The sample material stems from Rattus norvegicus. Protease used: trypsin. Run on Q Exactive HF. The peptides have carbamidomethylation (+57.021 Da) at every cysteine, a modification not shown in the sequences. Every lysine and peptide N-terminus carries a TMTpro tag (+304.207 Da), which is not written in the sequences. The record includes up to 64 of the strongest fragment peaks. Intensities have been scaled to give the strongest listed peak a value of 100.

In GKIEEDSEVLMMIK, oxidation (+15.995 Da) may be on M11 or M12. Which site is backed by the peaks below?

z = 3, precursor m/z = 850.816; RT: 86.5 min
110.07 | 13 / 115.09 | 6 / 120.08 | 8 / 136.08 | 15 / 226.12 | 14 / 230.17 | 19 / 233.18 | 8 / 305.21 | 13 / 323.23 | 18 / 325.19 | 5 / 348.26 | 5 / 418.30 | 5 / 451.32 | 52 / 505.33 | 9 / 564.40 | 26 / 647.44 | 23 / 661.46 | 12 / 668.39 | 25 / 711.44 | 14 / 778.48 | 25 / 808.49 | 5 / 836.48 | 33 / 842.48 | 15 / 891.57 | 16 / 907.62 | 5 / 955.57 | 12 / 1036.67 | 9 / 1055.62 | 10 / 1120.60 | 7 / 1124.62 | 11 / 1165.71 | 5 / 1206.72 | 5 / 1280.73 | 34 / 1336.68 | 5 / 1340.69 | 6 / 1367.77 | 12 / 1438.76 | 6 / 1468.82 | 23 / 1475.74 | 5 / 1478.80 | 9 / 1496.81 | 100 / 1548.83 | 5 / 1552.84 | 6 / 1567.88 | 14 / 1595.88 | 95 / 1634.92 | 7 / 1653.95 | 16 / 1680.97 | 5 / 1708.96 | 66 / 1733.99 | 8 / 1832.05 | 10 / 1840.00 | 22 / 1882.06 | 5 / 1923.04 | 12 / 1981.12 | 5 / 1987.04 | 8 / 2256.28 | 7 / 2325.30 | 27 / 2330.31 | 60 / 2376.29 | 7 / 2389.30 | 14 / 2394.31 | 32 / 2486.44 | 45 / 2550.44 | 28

The modification resides on M12; written in full, GKIEEDSEVLMM(+15.99)IK. Agreement with y3 at 711.44 and b11 at 1840.00 is found for M12 but not for M11.

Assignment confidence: very high, 99%
Ions assigned:
m/z 451.32: y1 +K
m/z 564.40: y2 +I
m/z 711.44: y3 +M(+15.99)
m/z 842.48: y4 +M
m/z 955.57: y5 +L
m/z 907.62: b3 +GKI
m/z 1036.67: b4 +E
m/z 1165.71: b5 +E
m/z 1280.73: b6 +D
m/z 1367.77: b7 +S
m/z 1496.81: b8 +E
m/z 1595.88: b9 +V
m/z 1708.96: b10 +L
m/z 1840.00: b11 +M
m/z 1987.04: b12 +M(+15.99)
m/z 647.44: y3-CH4SO
m/z 778.48: y4-CH4SO
m/z 891.57: y5-CH4SO
m/z 1206.72: y8-CH4SO
m/z 1478.80: b8-H2O
m/z 1923.04: b12-CH4SO
m/z 1468.82: a8
m/z 1567.88: a9
m/z 1680.97: a10
m/z 2550.44: p
m/z 305.21: intact tag